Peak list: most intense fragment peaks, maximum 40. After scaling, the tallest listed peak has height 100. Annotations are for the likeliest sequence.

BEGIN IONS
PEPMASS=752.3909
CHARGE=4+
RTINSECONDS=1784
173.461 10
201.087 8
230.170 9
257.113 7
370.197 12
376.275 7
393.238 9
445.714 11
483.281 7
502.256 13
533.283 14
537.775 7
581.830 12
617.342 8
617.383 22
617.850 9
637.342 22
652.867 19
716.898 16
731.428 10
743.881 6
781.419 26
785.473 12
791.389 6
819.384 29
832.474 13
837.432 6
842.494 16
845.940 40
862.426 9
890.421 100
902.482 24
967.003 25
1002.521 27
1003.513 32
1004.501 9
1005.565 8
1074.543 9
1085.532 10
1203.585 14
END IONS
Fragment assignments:
533.28 y(4)
581.83 y(8)²⁺
652.87 y(10)²⁺
716.90 y(11)²⁺
781.42 y(12)²⁺
845.94 y(13)²⁺
902.48 y(14)²⁺
967.00 y(15)²⁺
1002.52 y(16)²⁺
393.24 b(1)
819.38 b(6)
890.42 b(7)
1003.51 b(8)
1074.54 b(9)
1203.59 b(10)
837.43 y(13)-NH3²⁺
791.39 a(6)
862.43 a(7)
201.09 internal AE
230.17 intact tag
Rank 1: (tmt)-YSND(-h2o)GAALAELEEQAASANK(tmt)PNFR, 0.50 / (tmt)-YS(-h2o)NDGAALAELEEQAASANK(tmt)PNFR, 0.35 / anything else, 0.15
Same sequence; the site is what is uncertain.
From protein: A-kinase anchor protein 4 (AKAP4, Q5JQC9)
Neutral mass: 3005.534 Da

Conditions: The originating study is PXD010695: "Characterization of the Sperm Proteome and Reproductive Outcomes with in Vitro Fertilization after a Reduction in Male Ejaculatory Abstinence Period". The sample material stems from Homo sapiens. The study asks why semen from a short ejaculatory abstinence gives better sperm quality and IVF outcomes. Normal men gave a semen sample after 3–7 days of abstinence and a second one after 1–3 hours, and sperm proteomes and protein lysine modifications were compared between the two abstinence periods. Sample details: material: sperm from semen; clinical group: normal. Digestion was done with trypsin. MS2 spectra: HCD, acquired on Orbitrap Fusion.